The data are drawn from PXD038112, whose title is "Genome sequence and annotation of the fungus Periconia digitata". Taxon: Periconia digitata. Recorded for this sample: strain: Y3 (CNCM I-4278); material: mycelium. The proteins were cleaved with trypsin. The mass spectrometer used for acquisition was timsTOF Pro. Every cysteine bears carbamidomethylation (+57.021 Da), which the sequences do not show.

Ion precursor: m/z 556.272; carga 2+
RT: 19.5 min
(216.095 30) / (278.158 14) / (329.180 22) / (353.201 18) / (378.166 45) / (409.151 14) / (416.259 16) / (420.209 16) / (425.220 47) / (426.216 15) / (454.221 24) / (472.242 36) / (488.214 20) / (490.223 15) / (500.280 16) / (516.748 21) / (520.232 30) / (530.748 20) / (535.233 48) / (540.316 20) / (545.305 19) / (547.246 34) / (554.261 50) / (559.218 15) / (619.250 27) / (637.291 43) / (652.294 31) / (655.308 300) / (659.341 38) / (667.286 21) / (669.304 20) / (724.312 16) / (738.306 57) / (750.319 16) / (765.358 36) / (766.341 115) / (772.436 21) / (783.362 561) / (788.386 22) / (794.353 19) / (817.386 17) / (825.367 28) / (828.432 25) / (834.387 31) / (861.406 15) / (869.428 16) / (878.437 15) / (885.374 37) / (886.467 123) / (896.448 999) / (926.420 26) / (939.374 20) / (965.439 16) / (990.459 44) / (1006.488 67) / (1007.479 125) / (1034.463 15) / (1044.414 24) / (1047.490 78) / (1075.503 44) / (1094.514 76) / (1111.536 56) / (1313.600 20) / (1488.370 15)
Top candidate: SQIQTEFMK
Confidence: 0.99
Modifications: none | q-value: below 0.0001 | Taxon: Periconia digitata | Neutral mass: 1110.529 Da | Residues whose order the peaks leave open: S1-Q2
Interpreted peaks: b2 = 216.095, y2 = 278.158, b3 = 329.180, TEF internal = 378.166, y3 = 425.220, y4 = 554.261, y5-H2O = 637.291, y5 = 655.308, b6-H2O = 669.304, y6-H2O = 765.358, y6-NH3 = 766.341, y6 = 783.362, b7-NH3 = 817.386, b7 = 834.387, y7-H2O = 878.437, y7 = 896.448, b8 = 965.439, y8-H2O = 1006.488, y8-NH3 = 1007.479, prec = 1111.536